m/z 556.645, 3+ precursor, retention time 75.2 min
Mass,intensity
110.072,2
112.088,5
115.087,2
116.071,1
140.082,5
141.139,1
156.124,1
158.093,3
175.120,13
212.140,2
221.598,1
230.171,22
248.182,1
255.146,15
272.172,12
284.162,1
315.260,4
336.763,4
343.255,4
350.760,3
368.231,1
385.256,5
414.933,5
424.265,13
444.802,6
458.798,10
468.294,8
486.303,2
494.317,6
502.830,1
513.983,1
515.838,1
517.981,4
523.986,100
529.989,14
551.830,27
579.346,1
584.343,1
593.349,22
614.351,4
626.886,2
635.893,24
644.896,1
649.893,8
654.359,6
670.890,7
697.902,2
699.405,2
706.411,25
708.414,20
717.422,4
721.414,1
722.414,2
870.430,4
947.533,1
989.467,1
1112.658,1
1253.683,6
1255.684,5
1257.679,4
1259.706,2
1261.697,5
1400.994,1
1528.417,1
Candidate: [+229.1629]-LK[+229.1629]SEADT[+79.9663]LPR [high]
Mods: a TMT 6/10/11-plex tag on the N-terminus, a TMT 6/10/11-plex tag on K2 and phosphorylation on T7
Molecular formula: C64[13C]8H125N16[15N]2O24P
Calculated mass: 1666.9061 Da
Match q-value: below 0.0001
Measured neutral mass: 1666.913 Da
Annotation: 112.088 = immonium R-NH3, 158.093 = y1-NH3, 175.120 = y1, 230.171 = cleaved tag, 255.146 = y2-NH3, 272.172 = y2, 315.260 = a1, 343.255 = b1, 350.760 = b2 2+, 368.231 = y3-NH3, 385.256 = y3, 458.798 = b4 2+, 468.294 = y4-H3PO4, 494.317 = b5 2+, 523.986 = parent-H3PO4 3+, 551.830 = b6 2+, 593.349 = b7-H3PO4 2+, 614.351 = y9-H3PO4 2+, 649.893 = b8-H3PO4 2+, 654.359 = y6-H3PO4, 870.430 = y8-H3PO4

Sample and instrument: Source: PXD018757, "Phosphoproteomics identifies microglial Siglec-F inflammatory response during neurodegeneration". Sample organism: Mus musculus. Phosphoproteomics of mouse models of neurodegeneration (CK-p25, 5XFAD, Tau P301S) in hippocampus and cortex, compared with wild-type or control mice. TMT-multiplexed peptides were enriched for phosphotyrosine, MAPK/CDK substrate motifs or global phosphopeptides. Sample conditions: method: TMT labelled, phosphopeptide enrichment, LC-MS/MS. Digestion protease: trypsin. Precursor fragmentation: HCD.